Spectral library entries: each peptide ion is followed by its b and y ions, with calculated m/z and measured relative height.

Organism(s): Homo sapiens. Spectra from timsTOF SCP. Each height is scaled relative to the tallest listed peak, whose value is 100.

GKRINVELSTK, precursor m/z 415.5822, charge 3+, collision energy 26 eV
pico m/z 797.463, int. 36 <b(7)> / pico m/z 790.430, int. 38 <y(7)> / pico m/z 676.388, int. 27 <y(6)> / pico m/z 668.420, int. 52 <b(6)> / pico m/z 594.359, int. 43 <y(10)^2> / pico m/z 577.319, int. 52 <y(5)> / pico m/z 569.352, int. 58 <b(5)> / pico m/z 530.311, int. 100 <y(9)^2>
pico m/z 455.777, int. 48 <b(8)^2> / pico m/z 455.309, int. 30 <b(4)> / pico m/z 448.277, int. 78 <y(4)> / pico m/z 399.235, int. 74 <b(7)^2> / pico m/z 342.225, int. 27 <b(3)> / pico m/z 338.697, int. 46 <y(6)^2> / pico m/z 335.193, int. 65 <y(3)> / pico m/z 285.180, int. 52 <b(5)^2>
pico m/z 248.160, int. 56 <y(2)>

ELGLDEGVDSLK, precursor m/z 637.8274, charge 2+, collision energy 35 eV
pico m/z 1032.521, int. 32 <y(10)> / pico m/z 975.499, int. 64 <y(9)> / pico m/z 928.426, int. 30 <b(9)> / pico m/z 862.415, int. 98 <y(8)> / pico m/z 813.399, int. 50 <b(8)> / pico m/z 747.388, int. 100 <y(7)> / pico m/z 618.346, int. 64 <y(6)> / pico m/z 561.324, int. 39 <y(5)>
pico m/z 528.266, int. 34 <b(5)> / pico m/z 462.256, int. 38 <y(4)> / pico m/z 413.239, int. 39 <b(4)> / pico m/z 347.229, int. 47 <y(3)> / pico m/z 300.155, int. 36 <b(3)> / pico m/z 243.134, int. 11 <b(2)>

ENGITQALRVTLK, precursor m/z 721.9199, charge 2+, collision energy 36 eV
pico m/z 1183.643, int. 55 <b(11)> / pico m/z 1029.641, int. 37 <y(9)> / pico m/z 928.594, int. 31 <y(8)> / pico m/z 827.426, int. 62 <b(8)> / pico m/z 800.535, int. 63 <y(7)> / pico m/z 643.305, int. 43 <b(6)> / pico m/z 616.414, int. 63 <y(5)> / pico m/z 460.313, int. 60 <y(4)>
pico m/z 414.198, int. 62 <b(4)> / pico m/z 361.245, int. 50 <y(3)> / pico m/z 301.114, int. 100 <b(3)> / pico m/z 244.093, int. 46 <b(2)>

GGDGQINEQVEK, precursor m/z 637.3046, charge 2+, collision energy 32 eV
pico m/z 1127.496, int. 8 <b(11)> / pico m/z 859.452, int. 100 <y(7)> / pico m/z 746.368, int. 45 <y(6)> / pico m/z 632.325, int. 84 <y(5)> / pico m/z 503.282, int. 56 <y(4)>

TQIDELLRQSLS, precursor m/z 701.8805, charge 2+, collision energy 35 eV
pico m/z 1173.647, int. 54 <y(10)> / pico m/z 1097.595, int. 23 <b(9)> / pico m/z 1060.563, int. 50 <y(9)> / pico m/z 703.410, int. 100 <y(6)> / pico m/z 700.351, int. 34 <b(6)> / pico m/z 590.326, int. 58 <y(5)> / pico m/z 587.267, int. 48 <b(5)> / pico m/z 458.225, int. 32 <b(4)>
pico m/z 343.198, int. 18 <b(3)>

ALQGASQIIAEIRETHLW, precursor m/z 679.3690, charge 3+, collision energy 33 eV
pico m/z 1154.595, int. 37 <y(9)> / pico m/z 926.489, int. 31 <y(16)^2> / pico m/z 862.460, int. 71 <y(15)^2> / pico m/z 859.963, int. 80 <b(16)^2> / pico m/z 798.431, int. 56 <y(13)^2> / pico m/z 754.915, int. 17 <y(12)^2> / pico m/z 634.343, int. 87 <y(10)^2> / pico m/z 577.801, int. 47 <y(9)^2>
pico m/z 556.288, int. 28 <y(4)> / pico m/z 455.240, int. 26 <y(3)> / pico m/z 441.246, int. 54 <b(5)> / pico m/z 421.219, int. 56 <y(6)^2> / pico m/z 370.208, int. 75 <b(4)> / pico m/z 318.181, int. 100 <y(2)> / pico m/z 313.187, int. 42 <b(3)>

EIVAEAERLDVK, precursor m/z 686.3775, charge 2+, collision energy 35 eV
pico m/z 1225.642, int. 100 <b(11)> / pico m/z 1129.621, int. 52 <y(10)> / pico m/z 1126.574, int. 100 <b(10)> / pico m/z 1030.553, int. 39 <y(9)> / pico m/z 959.516, int. 60 <y(8)> / pico m/z 830.473, int. 59 <y(7)> / pico m/z 759.436, int. 95 <y(6)> / pico m/z 630.393, int. 59 <y(5)>
pico m/z 613.319, int. 99 <b(6)> / pico m/z 542.282, int. 87 <b(5)> / pico m/z 413.239, int. 69 <b(4)> / pico m/z 342.202, int. 98 <b(3)> / pico m/z 246.181, int. 64 <y(2)> / pico m/z 243.134, int. 9 <b(2)>

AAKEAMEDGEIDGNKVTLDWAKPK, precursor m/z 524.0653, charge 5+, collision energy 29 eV
pico m/z 1185.699, int. 11 <y(10)> / pico m/z 1057.604, int. 35 <y(9)> / pico m/z 1032.430, int. 34 <b(10)> / pico m/z 994.467, int. 58 <b(19)^2> / pico m/z 958.536, int. 30 <y(8)> / pico m/z 903.388, int. 23 <b(9)> / pico m/z 857.488, int. 33 <y(7)> / pico m/z 857.462, int. 47 <y(15)^2>
pico m/z 846.366, int. 29 <b(8)> / pico m/z 792.941, int. 73 <y(14)^2> / pico m/z 744.404, int. 45 <y(6)> / pico m/z 736.399, int. 30 <y(13)^2> / pico m/z 731.339, int. 37 <b(7)> / pico m/z 678.885, int. 57 <y(12)^2> / pico m/z 650.375, int. 48 <y(11)^2> / pico m/z 629.377, int. 100 <y(5)>
pico m/z 602.297, int. 48 <b(6)> / pico m/z 593.353, int. 44 <y(10)^2> / pico m/z 529.306, int. 36 <y(9)^2> / pico m/z 479.771, int. 45 <y(8)^2> / pico m/z 471.256, int. 49 <b(5)> / pico m/z 443.298, int. 58 <y(4)> / pico m/z 400.219, int. 32 <b(4)> / pico m/z 372.261, int. 46 <y(3)>
pico m/z 271.176, int. 45 <b(3)> / pico m/z 244.166, int. 27 <y(2)>

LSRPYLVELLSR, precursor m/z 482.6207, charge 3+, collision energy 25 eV
pico m/z 958.536, int. 24 <b(8)> / pico m/z 829.514, int. 51 <y(7)> / pico m/z 829.493, int. 9 <b(7)> / pico m/z 730.425, int. 100 <b(6)> / pico m/z 716.430, int. 62 <y(6)> / pico m/z 617.362, int. 57 <y(5)> / pico m/z 617.341, int. 63 <b(5)> / pico m/z 488.319, int. 61 <y(4)>
pico m/z 375.235, int. 64 <y(3)> / pico m/z 262.151, int. 91 <y(2)>